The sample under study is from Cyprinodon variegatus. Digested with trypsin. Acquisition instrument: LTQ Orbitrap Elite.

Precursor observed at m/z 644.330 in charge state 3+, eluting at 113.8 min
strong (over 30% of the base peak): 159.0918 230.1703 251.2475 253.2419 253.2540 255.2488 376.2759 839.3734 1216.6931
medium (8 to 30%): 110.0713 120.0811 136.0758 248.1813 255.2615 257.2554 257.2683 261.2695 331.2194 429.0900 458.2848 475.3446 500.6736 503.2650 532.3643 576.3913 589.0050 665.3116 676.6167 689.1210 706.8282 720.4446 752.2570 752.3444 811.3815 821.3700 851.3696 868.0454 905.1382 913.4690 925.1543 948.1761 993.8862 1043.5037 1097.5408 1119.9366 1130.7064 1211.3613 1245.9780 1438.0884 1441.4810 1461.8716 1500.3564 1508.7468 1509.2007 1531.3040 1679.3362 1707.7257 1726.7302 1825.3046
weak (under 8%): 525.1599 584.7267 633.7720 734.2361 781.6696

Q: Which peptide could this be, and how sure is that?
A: (+229.16)-TC(+57.02)SSSSWWGSTVK(+229.16)
Confidence: secure

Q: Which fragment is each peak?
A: Imm-W at 159.0918, tag ion at 230.1703, b1 at 331.2194, y1 at 376.2759, y2 at 475.3446, y3 at 576.3913, b4 at 665.3116, y5 at 720.4446, b5 at 752.3444, a6 at 811.3815, b6-H2O at 821.3700, b6 at 839.3734

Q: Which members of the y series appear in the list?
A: y1, y2, y3 and y5.

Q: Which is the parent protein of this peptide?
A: pancreatic elastase (A0A3Q2E4F6), residues 186 to 198.